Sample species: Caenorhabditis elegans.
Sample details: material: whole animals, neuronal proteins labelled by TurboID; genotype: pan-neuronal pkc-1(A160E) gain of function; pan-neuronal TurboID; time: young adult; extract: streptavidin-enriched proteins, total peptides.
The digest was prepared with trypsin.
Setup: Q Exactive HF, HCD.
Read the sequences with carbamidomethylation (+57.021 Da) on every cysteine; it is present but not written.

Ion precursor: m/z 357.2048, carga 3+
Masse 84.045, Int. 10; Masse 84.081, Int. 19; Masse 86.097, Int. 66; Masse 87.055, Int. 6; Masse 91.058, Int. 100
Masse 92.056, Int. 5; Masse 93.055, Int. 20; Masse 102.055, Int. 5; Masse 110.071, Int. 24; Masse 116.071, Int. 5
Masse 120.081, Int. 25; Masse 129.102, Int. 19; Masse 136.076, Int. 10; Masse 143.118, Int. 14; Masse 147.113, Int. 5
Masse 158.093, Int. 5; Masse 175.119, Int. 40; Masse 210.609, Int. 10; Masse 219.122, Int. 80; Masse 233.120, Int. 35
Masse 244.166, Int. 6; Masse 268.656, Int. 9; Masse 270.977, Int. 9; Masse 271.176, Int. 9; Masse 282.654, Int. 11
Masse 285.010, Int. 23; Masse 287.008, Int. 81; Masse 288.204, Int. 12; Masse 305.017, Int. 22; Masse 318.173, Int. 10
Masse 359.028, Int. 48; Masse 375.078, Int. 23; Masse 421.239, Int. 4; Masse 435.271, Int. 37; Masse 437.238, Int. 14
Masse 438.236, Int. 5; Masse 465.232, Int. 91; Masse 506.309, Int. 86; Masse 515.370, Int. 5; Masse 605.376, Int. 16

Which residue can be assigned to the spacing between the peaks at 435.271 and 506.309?
They sit 71.038 apart, and that matches alanine (A) (residue mass 71.037).

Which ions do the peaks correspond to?
465.23  b4
506.31  y4
86.10  L/I immonium
175.12  y1
435.27  y3
233.12  b4^2+
120.08  F immonium
110.07  H immonium
605.38  y5
437.24  a4
288.20  y2
282.65  b5^2+
318.17  b6^2+
271.18  y2-17
87.06  a1
158.09  y1-17

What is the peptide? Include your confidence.
NRGHVAFIR
Match confidence: confident, 99%
Close rivals: none close